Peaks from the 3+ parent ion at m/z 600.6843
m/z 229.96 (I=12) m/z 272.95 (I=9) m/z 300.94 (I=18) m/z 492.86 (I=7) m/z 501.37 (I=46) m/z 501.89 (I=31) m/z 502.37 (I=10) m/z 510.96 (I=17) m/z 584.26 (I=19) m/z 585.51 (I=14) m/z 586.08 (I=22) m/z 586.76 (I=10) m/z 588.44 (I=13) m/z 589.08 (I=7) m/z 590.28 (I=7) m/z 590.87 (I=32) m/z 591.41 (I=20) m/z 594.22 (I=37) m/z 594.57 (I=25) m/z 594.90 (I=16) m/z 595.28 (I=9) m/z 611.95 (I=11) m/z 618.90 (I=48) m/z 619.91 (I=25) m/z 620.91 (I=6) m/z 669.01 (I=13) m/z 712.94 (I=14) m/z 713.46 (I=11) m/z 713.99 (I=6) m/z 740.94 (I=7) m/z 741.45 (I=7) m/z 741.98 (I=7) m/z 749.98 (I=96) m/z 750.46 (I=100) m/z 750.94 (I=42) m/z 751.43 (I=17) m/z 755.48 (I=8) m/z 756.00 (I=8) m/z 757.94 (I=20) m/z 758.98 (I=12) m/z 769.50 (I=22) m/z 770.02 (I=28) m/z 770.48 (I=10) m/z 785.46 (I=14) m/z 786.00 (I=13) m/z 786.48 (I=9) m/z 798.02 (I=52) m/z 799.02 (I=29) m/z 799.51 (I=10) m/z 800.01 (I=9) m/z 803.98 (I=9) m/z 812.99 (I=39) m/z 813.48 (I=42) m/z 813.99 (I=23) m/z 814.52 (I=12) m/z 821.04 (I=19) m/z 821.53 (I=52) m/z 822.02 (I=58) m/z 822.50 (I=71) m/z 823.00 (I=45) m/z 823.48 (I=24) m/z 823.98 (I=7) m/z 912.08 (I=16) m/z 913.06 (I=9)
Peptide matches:
* [TMT6plex]-APITGENIRPFISR | secure
Theoretical neutral mass: 1799.0257 Da
Precursor mass error: +3.0 ppm
Cleavages seen: 6 of 13
Protein match: Collagen alpha-1(IV) chain (COL4A1, P02462)
Precursor neutral mass: 1799.031 Da
Residues the ladder does not order: P2-E6, N7-R9, P10-F11
Annotated peaks:
m/z 229.96 (I=12)[none] m/z 272.95 (I=9)[none] m/z 300.94 (I=18)[none] m/z 492.86 (I=7)[y8-H2O++] m/z 501.37 (I=46)[none] m/z 501.89 (I=31)[y8++] m/z 502.37 (I=10)[none] m/z 510.96 (I=17)[none] m/z 584.26 (I=19)[none] m/z 585.51 (I=14)[none] m/z 586.08 (I=22)[none] m/z 586.76 (I=10)[none] m/z 588.44 (I=13)[none] m/z 589.08 (I=7)[none] m/z 590.28 (I=7)[none] m/z 590.87 (I=32)[none] m/z 591.41 (I=20)[b9++] m/z 594.22 (I=37)[none] m/z 594.57 (I=25)[none] m/z 594.90 (I=16)[none] m/z 595.28 (I=9)[none] m/z 611.95 (I=11)[none] m/z 618.90 (I=48)[none] m/z 619.91 (I=25)[none] m/z 620.91 (I=6)[none] m/z 669.01 (I=13)[none] m/z 712.94 (I=14)[none] m/z 713.46 (I=11)[b11++] m/z 713.99 (I=6)[none] m/z 740.94 (I=7)[none] m/z 741.45 (I=7)[y13-H2O++] m/z 741.98 (I=7)[none] m/z 749.98 (I=96)[none] m/z 750.46 (I=100)[y13++] m/z 750.94 (I=42)[none] m/z 751.43 (I=17)[none] m/z 755.48 (I=8)[none] m/z 756.00 (I=8)[none] m/z 757.94 (I=20)[none] m/z 758.98 (I=12)[none] m/z 769.50 (I=22)[none] m/z 770.02 (I=28)[b12++] m/z 770.48 (I=10)[none] m/z 785.46 (I=14)[none] m/z 786.00 (I=13)[none] m/z 786.48 (I=9)[none] m/z 798.02 (I=52)[none] m/z 799.02 (I=29)[none] m/z 799.51 (I=10)[none] m/z 800.01 (I=9)[none] m/z 803.98 (I=9)[none] m/z 812.99 (I=39)[none] m/z 813.48 (I=42)[b13++] m/z 813.99 (I=23)[none] m/z 814.52 (I=12)[none] m/z 821.04 (I=19)[none] m/z 821.53 (I=52)[none] m/z 822.02 (I=58)[none] m/z 822.50 (I=71)[none] m/z 823.00 (I=45)[none] m/z 823.48 (I=24)[none] m/z 823.98 (I=7)[none] m/z 912.08 (I=16)[none] m/z 913.06 (I=9)[none]

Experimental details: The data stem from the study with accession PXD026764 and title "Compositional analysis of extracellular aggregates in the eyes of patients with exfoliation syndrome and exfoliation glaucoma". Taxon: Homo sapiens. Sample details: material: lens capsule; fraction: 29% acetonitrile elution step. Proteins were cut into peptides with trypsin. Precursors were fragmented using CID; instrument: Orbitrap Fusion. Low-resolution MS/MS; allow 0.5 m/z on fragment masses.